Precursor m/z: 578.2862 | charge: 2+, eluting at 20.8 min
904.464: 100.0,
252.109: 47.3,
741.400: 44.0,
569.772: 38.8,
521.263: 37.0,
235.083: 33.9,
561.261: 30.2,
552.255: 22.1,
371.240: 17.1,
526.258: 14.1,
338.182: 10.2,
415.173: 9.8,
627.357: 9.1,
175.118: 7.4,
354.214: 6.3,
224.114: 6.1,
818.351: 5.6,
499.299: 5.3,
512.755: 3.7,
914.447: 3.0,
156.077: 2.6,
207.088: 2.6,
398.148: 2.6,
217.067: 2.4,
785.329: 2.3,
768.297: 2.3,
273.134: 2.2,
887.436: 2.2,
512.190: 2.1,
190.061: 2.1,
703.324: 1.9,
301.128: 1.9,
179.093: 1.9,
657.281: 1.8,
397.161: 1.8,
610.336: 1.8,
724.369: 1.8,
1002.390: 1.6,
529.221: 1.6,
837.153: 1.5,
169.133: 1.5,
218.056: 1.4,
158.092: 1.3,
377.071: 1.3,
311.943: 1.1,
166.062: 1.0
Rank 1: NHYNQQPVR, 99%
Modifications: none
Theoretical neutral mass: 1154.5581 Da
Share of listed intensity explained: 78%
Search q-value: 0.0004
Precursor neutral mass: 1154.558 Da
Order taken from the database: P7-V8
What each peak is:
  904.46 y_7
  252.11 b_2
  741.40 y_6
  569.77 p-NH3++
  521.26 y_8++
  235.08 b_2-NH3
  371.24 y_3
  415.17 b_3
  627.36 y_5
  175.12 y_1
  354.21 y_3-NH3
  224.11 a_2
  499.30 y_4
  512.76 y_8-NH3++
  398.15 b_3-NH3
  785.33 b_6
  273.13 internal-HY-CO
  887.44 y_7-NH3
  512.19 b_4-NH3
  301.13 internal-HY
  397.16 b_3-H2O
  610.34 y_5-NH3
  724.37 y_6-NH3
  529.22 b_4
  158.09 y_1-NH3

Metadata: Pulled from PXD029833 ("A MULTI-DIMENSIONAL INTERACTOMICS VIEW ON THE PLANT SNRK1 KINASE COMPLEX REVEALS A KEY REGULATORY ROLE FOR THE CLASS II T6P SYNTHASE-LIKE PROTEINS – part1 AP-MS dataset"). Sample source (organism): Arabidopsis thaliana. Peptides were produced with trypsin as the protease.